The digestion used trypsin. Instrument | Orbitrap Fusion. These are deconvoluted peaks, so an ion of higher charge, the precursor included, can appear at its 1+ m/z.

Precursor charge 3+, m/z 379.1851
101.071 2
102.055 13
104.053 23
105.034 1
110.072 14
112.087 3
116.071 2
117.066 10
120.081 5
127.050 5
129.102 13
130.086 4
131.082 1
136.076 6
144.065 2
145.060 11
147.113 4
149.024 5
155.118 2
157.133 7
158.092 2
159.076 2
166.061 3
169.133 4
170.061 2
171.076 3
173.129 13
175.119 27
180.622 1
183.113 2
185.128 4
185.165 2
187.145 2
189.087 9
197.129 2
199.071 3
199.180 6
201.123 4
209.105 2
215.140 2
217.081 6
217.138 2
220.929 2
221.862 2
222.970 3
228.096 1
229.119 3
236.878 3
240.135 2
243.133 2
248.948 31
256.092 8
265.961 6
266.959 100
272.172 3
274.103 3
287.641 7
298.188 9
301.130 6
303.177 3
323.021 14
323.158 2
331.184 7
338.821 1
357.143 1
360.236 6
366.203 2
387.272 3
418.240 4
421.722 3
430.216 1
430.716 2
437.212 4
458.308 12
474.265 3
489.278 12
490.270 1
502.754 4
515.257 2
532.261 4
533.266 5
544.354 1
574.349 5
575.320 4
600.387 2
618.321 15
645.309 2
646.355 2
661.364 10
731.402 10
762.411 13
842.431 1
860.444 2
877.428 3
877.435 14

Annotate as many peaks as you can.
175.119 → y1+
104.053 → immonium M
618.321 → y5+
102.055 → immonium E
489.278 → y4+
731.402 → y6+
360.236 → y3+
502.754 → y9++
112.087 → immonium R-NH3
421.722 → y7-H2O++
158.092 → y1-NH3+
860.444 → y7+
366.203 → y6++
180.622 → y3++
842.431 → y7-H2O+

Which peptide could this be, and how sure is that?
1) MGSELEEGKR (confidence 99%)

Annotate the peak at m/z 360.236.
m/z 360.236 is labelled y3+, which refers to the last 3 residues (GKR), charge 1+.

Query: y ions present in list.
y1, y3, y4, y5, y6, y7 and y9.

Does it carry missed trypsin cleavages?
1 left uncut: after K9.